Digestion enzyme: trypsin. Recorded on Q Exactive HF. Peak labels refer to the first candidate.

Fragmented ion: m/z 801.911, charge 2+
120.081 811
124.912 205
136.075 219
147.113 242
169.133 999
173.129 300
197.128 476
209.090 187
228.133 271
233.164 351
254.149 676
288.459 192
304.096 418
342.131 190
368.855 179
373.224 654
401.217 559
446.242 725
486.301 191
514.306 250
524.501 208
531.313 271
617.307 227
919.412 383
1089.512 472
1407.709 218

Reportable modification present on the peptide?
The answer is no.

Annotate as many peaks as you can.
ion	m/z
imm(F)	120.081
y1+	147.113
a2+	169.133
b2+	197.128
GLG internal	228.133
b3+	254.149
a4+	373.224
b4+	401.217
y4+	446.242
b5+	514.306
y6+	617.307
y9+	919.412
y11+	1089.512

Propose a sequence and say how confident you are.
PVGFIGLGNMGNPMAK - 0.99